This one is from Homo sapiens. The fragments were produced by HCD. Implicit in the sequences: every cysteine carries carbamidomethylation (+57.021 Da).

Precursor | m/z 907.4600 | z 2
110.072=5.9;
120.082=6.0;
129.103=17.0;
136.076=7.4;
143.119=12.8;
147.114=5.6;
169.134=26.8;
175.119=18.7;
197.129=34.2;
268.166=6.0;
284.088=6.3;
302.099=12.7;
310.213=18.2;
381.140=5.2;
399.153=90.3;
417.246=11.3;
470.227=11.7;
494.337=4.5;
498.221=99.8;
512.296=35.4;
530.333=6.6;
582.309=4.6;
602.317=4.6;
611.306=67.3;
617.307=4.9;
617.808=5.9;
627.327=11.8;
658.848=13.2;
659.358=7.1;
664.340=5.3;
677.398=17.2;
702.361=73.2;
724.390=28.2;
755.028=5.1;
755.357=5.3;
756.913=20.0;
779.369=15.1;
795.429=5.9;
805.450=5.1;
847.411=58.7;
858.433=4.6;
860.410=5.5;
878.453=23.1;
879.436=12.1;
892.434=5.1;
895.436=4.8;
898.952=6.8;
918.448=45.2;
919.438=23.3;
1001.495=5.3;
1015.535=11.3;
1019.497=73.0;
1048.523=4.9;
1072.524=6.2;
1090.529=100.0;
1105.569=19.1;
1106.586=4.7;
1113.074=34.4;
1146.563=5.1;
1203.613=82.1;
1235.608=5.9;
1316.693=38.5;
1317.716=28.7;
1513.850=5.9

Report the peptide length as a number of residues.
17 residues long.

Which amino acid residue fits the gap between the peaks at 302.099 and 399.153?
The observed gap, 97.054, agrees with the residue mass of proline (P), 97.053.

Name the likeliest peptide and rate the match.
  [+42.0106]-GSDPVILATAGYDHTVR: 0.99

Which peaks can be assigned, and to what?
110.072: immonium H; 136.076: immonium Y; 169.134: PV-28 internal; 175.119: y1; 197.129: PV internal; 284.088: b3-18; 302.099: b3; 310.213: PVI internal; 381.140: b4-18; 399.153: b4; 470.227: a5; 494.337: PVILA internal; 498.221: b5; 512.296: y4; 602.317: y11(2+); 611.306: b6; 627.327: y5; 658.848: y12(2+); 724.390: b7; 756.913: y14(2+); 795.429: b8; 847.411: y7; 878.453: b9-18; 898.952: p-17(2+); 918.448: y8; 1001.495: y9-18; 1019.497: y9; 1072.524: y10-18; 1090.529: y10; 1203.613: y11; 1316.693: y12

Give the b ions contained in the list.
b3, b4, b5, b6, b7 and b8.

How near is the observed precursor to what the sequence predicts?
Theory gives m/z 907.4576; the error is then +2.7 ppm.